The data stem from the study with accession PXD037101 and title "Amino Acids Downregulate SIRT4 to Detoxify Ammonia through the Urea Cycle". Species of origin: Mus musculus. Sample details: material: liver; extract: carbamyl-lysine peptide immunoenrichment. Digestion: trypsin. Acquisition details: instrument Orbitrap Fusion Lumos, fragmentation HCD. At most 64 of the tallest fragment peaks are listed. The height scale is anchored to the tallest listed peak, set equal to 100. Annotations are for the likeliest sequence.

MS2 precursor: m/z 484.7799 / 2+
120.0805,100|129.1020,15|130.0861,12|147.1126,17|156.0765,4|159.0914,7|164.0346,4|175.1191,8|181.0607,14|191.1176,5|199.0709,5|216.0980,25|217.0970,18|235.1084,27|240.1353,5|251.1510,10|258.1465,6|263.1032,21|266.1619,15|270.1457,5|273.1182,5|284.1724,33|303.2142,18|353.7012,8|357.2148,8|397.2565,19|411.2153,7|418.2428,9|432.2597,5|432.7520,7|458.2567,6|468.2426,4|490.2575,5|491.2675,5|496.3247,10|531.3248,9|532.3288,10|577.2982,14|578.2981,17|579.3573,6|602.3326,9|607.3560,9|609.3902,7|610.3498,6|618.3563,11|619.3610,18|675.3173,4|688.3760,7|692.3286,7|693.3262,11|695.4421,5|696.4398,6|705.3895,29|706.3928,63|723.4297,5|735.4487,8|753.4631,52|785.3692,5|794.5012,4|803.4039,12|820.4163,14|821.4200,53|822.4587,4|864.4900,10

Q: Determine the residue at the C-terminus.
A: Lysine, symbol K.

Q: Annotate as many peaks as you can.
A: y1+ +K = 147.1126 | y2+ +H = 284.1724 | y3+ +L = 397.2565 | y4+ +V = 496.3247 | y6+ +SL = 696.4398 | y7+ +G = 753.4631 | b2+ +SQ = 216.0980 | b3+ +G = 273.1182 | y1-H2O+ = 129.1020 | y1-NH3+ = 130.0861 | y2-H2O+ = 266.1619 | y7-H2O+ = 735.4487 | y8-NH3+ = 864.4900 | y8-H2O++ = 432.2597 | y8-NH3++ = 432.7520 | b2-NH3+ = 199.0709 | int. GSL-H2O = 240.1353 | int. GSL = 258.1465 | int. GSLV = 357.2148

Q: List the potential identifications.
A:
1) SQGSLVLHK [99%]
Another precursor seems to contribute: FDSSLDRK (2+), giving b2+ = 263.1032 | y2+ = 303.2142 | y3+ = 418.2428 | y4+ = 531.3248 | y5+ = 618.3563 | y6+ = 705.3895 | y7+ = 820.4163